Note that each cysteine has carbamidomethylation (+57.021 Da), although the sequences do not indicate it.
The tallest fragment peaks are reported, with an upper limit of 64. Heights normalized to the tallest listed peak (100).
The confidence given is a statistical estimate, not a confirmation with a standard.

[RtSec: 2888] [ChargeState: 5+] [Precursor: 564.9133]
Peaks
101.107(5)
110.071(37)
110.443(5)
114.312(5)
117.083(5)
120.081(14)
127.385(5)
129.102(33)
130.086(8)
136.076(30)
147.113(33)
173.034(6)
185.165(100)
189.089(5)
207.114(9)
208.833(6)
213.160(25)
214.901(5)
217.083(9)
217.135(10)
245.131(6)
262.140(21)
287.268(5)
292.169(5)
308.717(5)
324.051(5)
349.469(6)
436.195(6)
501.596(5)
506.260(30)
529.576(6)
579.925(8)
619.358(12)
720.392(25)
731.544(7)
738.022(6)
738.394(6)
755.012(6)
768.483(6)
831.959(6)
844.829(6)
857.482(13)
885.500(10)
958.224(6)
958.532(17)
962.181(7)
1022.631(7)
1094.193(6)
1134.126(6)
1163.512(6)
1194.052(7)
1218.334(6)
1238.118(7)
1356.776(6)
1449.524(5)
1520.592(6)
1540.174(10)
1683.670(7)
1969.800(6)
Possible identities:
  LVTDYKNKKFNLDALVTHTLPFDK, high, 90%
Precursor error: +2.8 ppm; Share of listed intensity explained: 59%; Source protein: All-trans-retinol dehydrogenase [NAD(+)] ADH4 (ADH4, P08319); Position in protein: 337-360; Taxon: Homo sapiens; Precursor neutral mass: 2819.530 Da; Order not fixed by the main ion series: L1-V2, T3-K6, N7-F10, N11-L20, P21-F22
Ions assigned: 147.11 -> y1, 262.14 -> y2, 506.26 -> y4, 213.16 -> b2, 720.39 -> b6, 619.36 -> b10 2+, 129.10 -> y1-H2O, 130.09 -> y1-NH3, 185.17 -> a2, 189.09 -> TD-CO internal, 217.08 -> TD internal, 217.14 -> PF-CO internal, 245.13 -> PF internal, 101.11 -> imm(K), 110.07 -> imm(H), 120.08 -> imm(F), 136.08 -> imm(Y)

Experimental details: The sample was prepared from Homo sapiens. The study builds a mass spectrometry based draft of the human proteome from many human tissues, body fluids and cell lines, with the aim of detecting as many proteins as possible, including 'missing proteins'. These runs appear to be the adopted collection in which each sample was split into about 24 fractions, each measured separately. The digestion used trypsin. Spectra were acquired by HCD fragmentation.